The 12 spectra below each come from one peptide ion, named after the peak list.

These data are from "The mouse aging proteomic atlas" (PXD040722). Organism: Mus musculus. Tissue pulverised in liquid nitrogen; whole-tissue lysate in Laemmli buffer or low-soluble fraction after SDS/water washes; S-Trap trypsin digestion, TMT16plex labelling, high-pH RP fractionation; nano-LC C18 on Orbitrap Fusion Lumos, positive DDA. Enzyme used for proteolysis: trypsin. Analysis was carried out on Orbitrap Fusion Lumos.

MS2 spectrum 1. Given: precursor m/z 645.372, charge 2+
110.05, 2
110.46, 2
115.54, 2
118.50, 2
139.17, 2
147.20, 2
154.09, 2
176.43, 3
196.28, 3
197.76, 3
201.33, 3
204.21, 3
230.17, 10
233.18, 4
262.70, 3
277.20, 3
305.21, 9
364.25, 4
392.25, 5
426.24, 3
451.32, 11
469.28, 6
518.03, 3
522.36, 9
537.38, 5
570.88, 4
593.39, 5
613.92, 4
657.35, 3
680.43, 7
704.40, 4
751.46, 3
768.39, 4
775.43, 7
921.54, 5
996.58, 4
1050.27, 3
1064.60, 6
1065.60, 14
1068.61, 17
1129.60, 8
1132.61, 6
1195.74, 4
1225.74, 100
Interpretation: [TMTpro]-SM[Oxidation]ASAAK[TMTpro] (99%)
Annotation: 451.32 is y1 | 522.36 is y2 | 593.39 is y3 | 680.43 is y4 | 751.46 is y5 | 392.25 is b1 | 768.39 is b5 | 775.43 is b6-CH4SO | 364.25 is a1 | 305.21 is tag ion

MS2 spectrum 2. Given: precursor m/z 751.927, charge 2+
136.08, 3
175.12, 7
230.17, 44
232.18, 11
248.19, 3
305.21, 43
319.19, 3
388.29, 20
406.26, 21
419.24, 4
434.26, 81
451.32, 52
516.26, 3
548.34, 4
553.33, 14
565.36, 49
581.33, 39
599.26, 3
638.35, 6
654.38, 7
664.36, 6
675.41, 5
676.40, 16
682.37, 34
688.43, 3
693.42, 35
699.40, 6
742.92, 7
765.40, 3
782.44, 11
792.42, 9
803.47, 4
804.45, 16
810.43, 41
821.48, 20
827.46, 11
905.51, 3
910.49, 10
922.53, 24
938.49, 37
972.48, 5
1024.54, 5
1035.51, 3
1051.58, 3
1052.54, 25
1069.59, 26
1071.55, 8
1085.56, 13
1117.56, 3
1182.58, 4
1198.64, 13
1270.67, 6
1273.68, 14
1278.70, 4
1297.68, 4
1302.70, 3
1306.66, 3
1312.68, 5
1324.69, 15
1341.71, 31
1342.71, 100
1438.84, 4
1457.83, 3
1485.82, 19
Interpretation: [TMTpro]-EFTQQNK[TMTpro] (99%)
Annotation: 451.32 is y1 | 565.36 is y2 | 693.42 is y3 | 821.48 is y4 | 922.53 is y5 | 1069.59 is y6 | 434.26 is b1 | 581.33 is b2 | 682.37 is b3 | 810.43 is b4 | 938.49 is b5 | 1052.54 is b6 | 548.34 is y2-NH3 | 675.41 is y3-H2O | 676.40 is y3-NH3 | 803.47 is y4-H2O | 804.45 is y4-NH3 | 905.51 is y5-NH3 | 1051.58 is y6-H2O | 664.36 is b3-H2O | 792.42 is b4-H2O | 1035.51 is b6-NH3 | 406.26 is a1 | 553.33 is a2 | 654.38 is a3 | 782.44 is a4 | 1024.54 is a6 | 742.92 is precursor-H2O^2+ | 305.21 is tag ion

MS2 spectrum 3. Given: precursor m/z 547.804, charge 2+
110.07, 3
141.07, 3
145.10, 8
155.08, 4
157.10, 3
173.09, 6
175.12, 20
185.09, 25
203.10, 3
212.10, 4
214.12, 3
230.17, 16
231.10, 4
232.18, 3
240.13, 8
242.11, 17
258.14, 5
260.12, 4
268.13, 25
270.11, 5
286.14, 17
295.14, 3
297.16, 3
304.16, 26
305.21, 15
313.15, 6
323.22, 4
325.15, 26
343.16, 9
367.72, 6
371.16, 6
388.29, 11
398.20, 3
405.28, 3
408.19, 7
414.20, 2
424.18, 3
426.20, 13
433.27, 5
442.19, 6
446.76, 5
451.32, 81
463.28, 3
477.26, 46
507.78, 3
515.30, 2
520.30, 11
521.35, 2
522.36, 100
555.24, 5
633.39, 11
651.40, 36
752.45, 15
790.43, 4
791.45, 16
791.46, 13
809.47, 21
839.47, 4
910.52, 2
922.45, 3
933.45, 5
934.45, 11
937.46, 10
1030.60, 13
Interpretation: [Acetyl]-AATGTEAK[TMTpro] (99%)
Annotation: 451.32 is y1 | 522.36 is y2 | 651.40 is y3 | 752.45 is y4 | 809.47 is y5 | 910.52 is y6 | 185.09 is b2 | 286.14 is b3 | 343.16 is b4 | 633.39 is y3-H2O | 367.72 is y4-H2O^2+ | 791.46 is y5-H2O | 446.76 is y6-H2O^2+ | 268.13 is b3-H2O | 325.15 is b4-H2O | 426.20 is b5-H2O | 555.24 is b6-H2O | 157.10 is a2 | 258.14 is a3 | 145.10 is internal AT-CO | 155.08 is internal AT-H2O | 173.09 is internal AT | 203.10 is internal TE-CO | 231.10 is internal TE | 242.11 is internal TGT-H2O | 260.12 is internal TGT | 305.21 is tag ion

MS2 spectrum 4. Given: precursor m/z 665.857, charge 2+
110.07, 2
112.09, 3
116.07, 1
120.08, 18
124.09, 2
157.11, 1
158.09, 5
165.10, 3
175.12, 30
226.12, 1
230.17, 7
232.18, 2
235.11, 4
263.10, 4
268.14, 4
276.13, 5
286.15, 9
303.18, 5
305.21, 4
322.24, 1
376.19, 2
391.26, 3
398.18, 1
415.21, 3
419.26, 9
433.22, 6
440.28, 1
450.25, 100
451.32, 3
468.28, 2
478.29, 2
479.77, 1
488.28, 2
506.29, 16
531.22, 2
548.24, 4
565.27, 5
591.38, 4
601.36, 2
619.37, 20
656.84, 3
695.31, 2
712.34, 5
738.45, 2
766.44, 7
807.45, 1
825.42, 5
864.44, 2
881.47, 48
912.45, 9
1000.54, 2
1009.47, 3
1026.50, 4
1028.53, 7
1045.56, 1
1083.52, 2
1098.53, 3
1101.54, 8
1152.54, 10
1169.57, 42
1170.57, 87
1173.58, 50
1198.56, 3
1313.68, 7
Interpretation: [TMTpro]-NSLFDFQR (99%)
Annotation: 175.12 is y1 | 303.18 is y2 | 450.25 is y3 | 565.27 is y4 | 712.34 is y5 | 825.42 is y6 | 912.45 is y7 | 419.26 is b1 | 506.29 is b2 | 619.37 is b3 | 766.44 is b4 | 881.47 is b5 | 1028.53 is b6 | 157.11 is y1-H2O | 158.09 is y1-NH3 | 286.15 is y2-NH3 | 433.22 is y3-NH3 | 548.24 is y4-NH3 | 695.31 is y5-NH3 | 488.28 is b2-H2O | 601.36 is b3-H2O | 864.44 is b5-NH3 | 391.26 is a1 | 478.29 is a2 | 591.38 is a3 | 738.45 is a4 | 1000.54 is a6 | 656.84 is precursor-H2O^2+ | 235.11 is internal FD-CO | 263.10 is internal FD | 276.13 is internal FQ | 376.19 is internal LFD | 112.09 is Imm-R-NH3 | 120.08 is Imm-F | 305.21 is tag ion

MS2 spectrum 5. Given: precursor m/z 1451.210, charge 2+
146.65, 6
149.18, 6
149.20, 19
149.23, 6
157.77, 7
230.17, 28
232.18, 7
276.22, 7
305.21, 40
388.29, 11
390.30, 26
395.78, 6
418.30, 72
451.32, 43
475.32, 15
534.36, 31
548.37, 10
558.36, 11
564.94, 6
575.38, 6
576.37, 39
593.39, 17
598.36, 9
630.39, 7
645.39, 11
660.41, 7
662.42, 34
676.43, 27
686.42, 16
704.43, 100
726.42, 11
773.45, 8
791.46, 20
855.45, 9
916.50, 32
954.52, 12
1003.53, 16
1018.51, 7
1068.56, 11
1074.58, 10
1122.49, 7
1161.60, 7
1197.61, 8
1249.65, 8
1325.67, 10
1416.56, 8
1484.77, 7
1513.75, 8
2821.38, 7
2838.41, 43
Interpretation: [TMTpro]-LGTQPDSASSTYQENYEQM[Oxidation]K[TMTpro] (99%)
Annotation: 451.32 is y1 | 598.36 is y2 | 726.42 is y3 | 855.45 is y4 | 1018.51 is y5 | 418.30 is b1 | 475.32 is b2 | 576.37 is b3 | 704.43 is b4 | 916.50 is b6 | 1003.53 is b7 | 1074.58 is b8 | 1161.60 is b9 | 534.36 is y2-CH4SO | 662.42 is y3-CH4SO | 791.46 is y4-CH4SO | 954.52 is y5-CH4SO | 1068.56 is y6-CH4SO | 1197.61 is y7-CH4SO | 1325.67 is y8-CH4SO | 558.36 is b3-H2O | 686.42 is b4-H2O | 390.30 is a1 | 548.37 is a3 | 676.43 is a4 | 305.21 is tag ion

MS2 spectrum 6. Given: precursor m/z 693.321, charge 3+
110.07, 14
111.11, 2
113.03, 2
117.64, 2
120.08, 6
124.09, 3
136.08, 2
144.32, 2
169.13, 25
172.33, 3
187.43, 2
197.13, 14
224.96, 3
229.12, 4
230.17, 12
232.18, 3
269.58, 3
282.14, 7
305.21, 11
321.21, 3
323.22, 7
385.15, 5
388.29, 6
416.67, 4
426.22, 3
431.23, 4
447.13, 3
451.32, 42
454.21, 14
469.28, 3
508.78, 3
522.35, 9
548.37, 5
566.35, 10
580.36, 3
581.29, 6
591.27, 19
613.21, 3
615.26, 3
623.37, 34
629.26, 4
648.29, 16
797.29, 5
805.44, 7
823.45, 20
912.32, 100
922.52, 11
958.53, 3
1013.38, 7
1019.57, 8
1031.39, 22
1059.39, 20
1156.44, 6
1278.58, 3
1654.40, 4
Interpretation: [+304.2071]-C[+45.9877]HGC[+45.9877]DFPVEAGDK[+304.2071] (90%)
Annotation: 451.32 is y1 | 566.35 is y2 | 623.37 is y3 | 823.45 is y5 | 922.52 is y6 | 1019.57 is y7 | 454.21 is b1 | 591.27 is b2 | 648.29 is b3 | 797.29 is b4 | 912.32 is b5 | 1059.39 is b6 | 1156.44 is b7 | 805.44 is y5-H2O | 426.22 is a1 | 1031.39 is a6 | 169.13 is internal PV-CO | 197.13 is internal PV | 229.12 is internal VE | 110.07 is Imm-H | 120.08 is Imm-F | 305.21 is tag ion

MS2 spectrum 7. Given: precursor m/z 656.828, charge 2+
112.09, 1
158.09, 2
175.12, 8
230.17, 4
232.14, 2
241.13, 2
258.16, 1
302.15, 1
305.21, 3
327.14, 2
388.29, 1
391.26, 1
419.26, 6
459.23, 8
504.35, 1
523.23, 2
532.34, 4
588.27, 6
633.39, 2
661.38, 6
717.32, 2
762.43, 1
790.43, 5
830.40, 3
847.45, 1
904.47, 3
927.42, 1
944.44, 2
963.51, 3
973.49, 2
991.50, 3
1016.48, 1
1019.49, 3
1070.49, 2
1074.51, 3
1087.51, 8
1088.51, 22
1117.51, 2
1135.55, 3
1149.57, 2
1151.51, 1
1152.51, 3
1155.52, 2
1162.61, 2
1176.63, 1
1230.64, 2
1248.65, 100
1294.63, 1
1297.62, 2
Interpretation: [TMTpro]-NLEEGGSM[Oxidation]R (99%)
Annotation: 175.12 is y1 | 523.23 is y5 | 419.26 is b1 | 532.34 is b2 | 661.38 is b3 | 790.43 is b4 | 847.45 is b5 | 904.47 is b6 | 991.50 is b7 | 158.09 is y1-NH3 | 258.16 is y2-CH4SO | 459.23 is y5-CH4SO | 588.27 is y6-CH4SO | 717.32 is y7-CH4SO | 830.40 is y8-CH4SO | 973.49 is b7-H2O | 391.26 is a1 | 504.35 is a2 | 633.39 is a3 | 762.43 is a4 | 963.51 is a7 | 112.09 is Imm-R-NH3 | 305.21 is tag ion

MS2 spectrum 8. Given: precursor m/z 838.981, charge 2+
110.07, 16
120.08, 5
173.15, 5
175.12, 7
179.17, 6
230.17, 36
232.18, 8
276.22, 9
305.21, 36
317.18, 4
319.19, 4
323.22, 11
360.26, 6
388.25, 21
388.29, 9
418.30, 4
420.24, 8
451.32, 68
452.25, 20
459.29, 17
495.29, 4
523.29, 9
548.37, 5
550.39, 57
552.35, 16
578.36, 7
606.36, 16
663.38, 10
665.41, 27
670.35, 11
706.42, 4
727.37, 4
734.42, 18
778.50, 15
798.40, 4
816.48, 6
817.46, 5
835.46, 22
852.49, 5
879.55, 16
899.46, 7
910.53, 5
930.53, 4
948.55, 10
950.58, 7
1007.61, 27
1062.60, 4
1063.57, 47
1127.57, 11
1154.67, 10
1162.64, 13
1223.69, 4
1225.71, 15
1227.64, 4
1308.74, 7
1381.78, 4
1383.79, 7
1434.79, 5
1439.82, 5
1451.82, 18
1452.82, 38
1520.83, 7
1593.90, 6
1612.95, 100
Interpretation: [TMTpro]-M[Oxidation]AFGATLDVK[TMTpro] (99%)
Annotation: 451.32 is y1 | 550.39 is y2 | 665.41 is y3 | 778.50 is y4 | 879.55 is y5 | 950.58 is y6 | 1007.61 is y7 | 1154.67 is y8 | 1225.71 is y9 | 452.25 is b1 | 523.29 is b2 | 670.35 is b3 | 727.37 is b4 | 899.46 is b6 | 1127.57 is b8 | 459.29 is b2-CH4SO | 606.36 is b3-CH4SO | 663.38 is b4-CH4SO | 734.42 is b5-CH4SO | 835.46 is b6-CH4SO | 948.55 is b7-CH4SO | 1063.57 is b8-CH4SO | 1162.64 is b9-CH4SO | 495.29 is a2 | 120.08 is Imm-F | 305.21 is tag ion

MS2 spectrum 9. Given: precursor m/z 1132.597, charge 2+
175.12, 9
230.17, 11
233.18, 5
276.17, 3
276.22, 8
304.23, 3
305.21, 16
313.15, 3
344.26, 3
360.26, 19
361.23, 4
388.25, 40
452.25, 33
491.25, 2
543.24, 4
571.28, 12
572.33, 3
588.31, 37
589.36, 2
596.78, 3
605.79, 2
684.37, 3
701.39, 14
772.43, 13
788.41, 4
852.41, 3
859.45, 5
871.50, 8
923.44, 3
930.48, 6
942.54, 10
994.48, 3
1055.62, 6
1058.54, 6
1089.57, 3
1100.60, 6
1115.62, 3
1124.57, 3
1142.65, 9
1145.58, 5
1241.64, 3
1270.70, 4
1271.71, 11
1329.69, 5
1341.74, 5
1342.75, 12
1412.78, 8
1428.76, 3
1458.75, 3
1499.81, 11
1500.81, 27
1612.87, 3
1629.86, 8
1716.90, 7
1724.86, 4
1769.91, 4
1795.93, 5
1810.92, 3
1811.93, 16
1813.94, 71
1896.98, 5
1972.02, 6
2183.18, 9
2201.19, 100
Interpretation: [TMTpro]-M[Oxidation]PSESAAQSLAVALPSQTR (99%)
Annotation: 175.12 is y1 | 276.17 is y2 | 491.25 is y4 | 588.31 is y5 | 701.39 is y6 | 772.43 is y7 | 871.50 is y8 | 942.54 is y9 | 1055.62 is y10 | 1142.65 is y11 | 1270.70 is y12 | 1341.74 is y13 | 1412.78 is y14 | 1499.81 is y15 | 452.25 is b1 | 852.41 is b5 | 923.44 is b6 | 994.48 is b7 | 571.28 is y5-NH3 | 684.37 is y6-NH3 | 1795.93 is y18-NH3 | 572.33 is b3-CH4SO | 788.41 is b5-CH4SO | 859.45 is b6-CH4SO | 930.48 is b7-CH4SO | 1058.54 is b8-CH4SO | 1145.58 is b9-CH4SO | 1329.69 is b11-CH4SO | 1428.76 is b12-CH4SO | 1612.87 is b14-CH4SO | 1100.60 is precursor-CH4SO^2+ | 313.15 is internal PSQ | 543.24 is internal PSESAA | 305.21 is tag ion

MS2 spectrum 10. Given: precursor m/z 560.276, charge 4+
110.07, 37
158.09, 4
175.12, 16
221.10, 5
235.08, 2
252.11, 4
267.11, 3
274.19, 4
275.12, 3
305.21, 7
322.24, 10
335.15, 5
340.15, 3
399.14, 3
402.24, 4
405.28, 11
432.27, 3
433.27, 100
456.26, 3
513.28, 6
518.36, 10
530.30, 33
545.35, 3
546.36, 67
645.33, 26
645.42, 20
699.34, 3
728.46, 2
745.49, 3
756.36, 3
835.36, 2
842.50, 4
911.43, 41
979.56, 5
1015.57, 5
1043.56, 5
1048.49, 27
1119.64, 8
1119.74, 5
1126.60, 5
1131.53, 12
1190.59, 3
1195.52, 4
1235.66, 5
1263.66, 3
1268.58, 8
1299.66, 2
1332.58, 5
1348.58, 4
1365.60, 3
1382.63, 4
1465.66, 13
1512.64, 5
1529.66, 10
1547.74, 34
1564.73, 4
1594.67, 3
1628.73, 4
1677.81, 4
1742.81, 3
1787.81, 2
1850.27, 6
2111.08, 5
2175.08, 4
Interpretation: [TMTpro]-QLVM[Oxidation]NHM[Oxidation]HHEDQQVR (99%)
Annotation: 175.12 is y1 | 274.19 is y2 | 402.24 is y3 | 530.30 is y4 | 645.33 is y5 | 911.43 is y7 | 1048.49 is y8 | 1195.52 is y9 | 1332.58 is y10 | 433.27 is b1 | 546.36 is b2 | 645.42 is b3 | 1043.56 is b6 | 1190.59 is b7 | 158.09 is y1-NH3 | 513.28 is y4-NH3 | 756.36 is y6-H2O | 1131.53 is y9-CH4SO | 1268.58 is y10-CH4SO | 1382.63 is y11-CH4SO | 1529.66 is y12-CH4SO | 1628.73 is y13-CH4SO | 1787.81 is y14-H2O | 728.46 is b4-CH4SO | 842.50 is b5-CH4SO | 979.56 is b6-CH4SO | 1126.60 is b7-CH4SO | 1263.66 is b8-CH4SO | 405.28 is a1 | 518.36 is a2 | 1015.57 is a6 | 252.11 is internal NH | 267.11 is internal HE | 275.12 is internal HH | 399.14 is internal M[Oxidation]NH | 110.07 is Imm-H | 305.21 is tag ion

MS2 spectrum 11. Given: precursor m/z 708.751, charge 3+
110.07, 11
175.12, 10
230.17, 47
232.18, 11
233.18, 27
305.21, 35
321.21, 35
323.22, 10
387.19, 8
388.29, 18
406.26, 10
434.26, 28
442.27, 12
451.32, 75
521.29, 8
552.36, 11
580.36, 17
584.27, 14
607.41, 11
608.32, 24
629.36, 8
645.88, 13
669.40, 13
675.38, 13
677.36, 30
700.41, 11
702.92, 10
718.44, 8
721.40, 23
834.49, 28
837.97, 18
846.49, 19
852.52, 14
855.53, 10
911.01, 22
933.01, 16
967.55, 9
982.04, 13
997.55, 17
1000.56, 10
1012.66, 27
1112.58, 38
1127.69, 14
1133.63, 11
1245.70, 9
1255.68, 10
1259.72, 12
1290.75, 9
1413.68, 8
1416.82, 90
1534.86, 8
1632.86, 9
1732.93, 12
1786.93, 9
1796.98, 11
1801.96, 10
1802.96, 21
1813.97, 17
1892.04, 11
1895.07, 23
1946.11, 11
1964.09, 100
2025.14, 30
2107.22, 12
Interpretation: [TMTpro]-ESSLLYDK[TMTpro]EK[TMTpro] (99%)
Annotation: 451.32 is y1 | 580.36 is y2 | 1012.66 is y3 | 1127.69 is y4 | 1290.75 is y5 | 645.88 is y5^2+ | 434.26 is b1 | 521.29 is b2 | 608.32 is b3 | 721.40 is b4 | 834.49 is b5 | 997.55 is b6 | 1112.58 is b7 | 406.26 is a1 | 305.21 is tag ion

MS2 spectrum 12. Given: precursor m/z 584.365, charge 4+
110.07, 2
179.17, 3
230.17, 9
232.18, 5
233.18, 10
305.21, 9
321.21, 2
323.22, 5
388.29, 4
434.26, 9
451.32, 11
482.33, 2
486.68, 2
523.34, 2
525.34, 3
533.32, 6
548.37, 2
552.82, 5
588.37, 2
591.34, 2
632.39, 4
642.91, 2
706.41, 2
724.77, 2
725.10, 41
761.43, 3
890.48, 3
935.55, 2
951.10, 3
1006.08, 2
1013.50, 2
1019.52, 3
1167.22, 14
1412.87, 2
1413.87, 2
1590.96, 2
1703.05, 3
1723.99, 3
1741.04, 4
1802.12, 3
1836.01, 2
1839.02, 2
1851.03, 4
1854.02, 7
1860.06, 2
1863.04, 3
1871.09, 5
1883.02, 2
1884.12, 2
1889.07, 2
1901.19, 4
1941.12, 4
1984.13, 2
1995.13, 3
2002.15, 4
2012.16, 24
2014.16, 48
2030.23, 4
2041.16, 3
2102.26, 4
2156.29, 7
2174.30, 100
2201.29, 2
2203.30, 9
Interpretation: [TMTpro]-EVVEEEK[TMTpro]K[TMTpro]K[TMTpro] (90%)
Annotation: 451.32 is y1 | 482.33 is y4^3+ | 525.34 is y5^3+ | 1703.05 is y6 | 1802.12 is y7 | 1901.19 is y8 | 951.10 is y8^2+ | 434.26 is b1 | 533.32 is b2 | 632.39 is b3 | 761.43 is b4 | 890.48 is b5 | 1019.52 is b6 | 1884.12 is b8 | 305.21 is tag ion